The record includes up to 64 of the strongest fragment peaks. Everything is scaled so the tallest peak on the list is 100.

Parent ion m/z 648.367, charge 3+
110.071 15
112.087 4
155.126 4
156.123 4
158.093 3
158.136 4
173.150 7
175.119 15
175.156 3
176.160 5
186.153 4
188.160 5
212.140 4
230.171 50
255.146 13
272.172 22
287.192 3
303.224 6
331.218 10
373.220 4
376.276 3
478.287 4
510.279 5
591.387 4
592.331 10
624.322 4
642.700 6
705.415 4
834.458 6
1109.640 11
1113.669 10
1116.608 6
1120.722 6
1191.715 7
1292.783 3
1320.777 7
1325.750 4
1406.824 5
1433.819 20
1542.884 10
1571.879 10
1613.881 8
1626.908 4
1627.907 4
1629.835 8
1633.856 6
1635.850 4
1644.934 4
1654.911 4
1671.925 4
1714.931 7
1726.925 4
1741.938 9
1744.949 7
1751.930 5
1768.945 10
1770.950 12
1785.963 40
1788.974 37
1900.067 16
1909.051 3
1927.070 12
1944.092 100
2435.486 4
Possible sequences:
1) [+229.1629]-TFNLEK[+229.1629]QNHTPR [0.99]
Formula: C80[13C]8H141N23[15N]2O24 | Matched intensity: 34% | Bonds covered: 11 of 11 | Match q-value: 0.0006 | Protein: Non-POU domain-containing octamer-binding protein (NONO, Q15233) | Protein positions: 6-17 | Protein's organism: Homo sapiens | Observed mass: 1942.079 Da | Order not fixed by the main ion series: none
Matched peaks: {"110.071": "H immonium", "112.087": "R-NH3 immonium", "158.093": "y1-NH3", "175.119": "y1", "230.171": "tag ion", "255.146": "y2-NH3", "272.172": "y2", "303.224": "a1", "331.218": "b1", "373.220": "y3", "478.287": "b2", "510.279": "y4", "592.331": "b3", "624.322": "y5", "705.415": "b4", "834.458": "b5", "1109.640": "y7", "1191.715": "b6", "1433.819": "b8", "1654.911": "b10-NH3", "1671.925": "b10"}

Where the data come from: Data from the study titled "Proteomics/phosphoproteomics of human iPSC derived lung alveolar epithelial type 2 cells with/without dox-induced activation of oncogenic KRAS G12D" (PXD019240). The sample is from Homo sapiens. Recorded for this sample: strain: iPSC line with NKX2-1 GFP and SFTPC tdTomato reporters; material: iPSC-derived alveolar epithelial type 2 cells; genotype: doxycycline-inducible KRAS G12D in AAVS1; extract: whole proteome; tmt mix: doxycycline vs vehicle. Digested with trypsin. Tandem mass spectra were obtained on Q Exactive HF-X. The software merged each recognised isotope cluster into one peak at charge 1.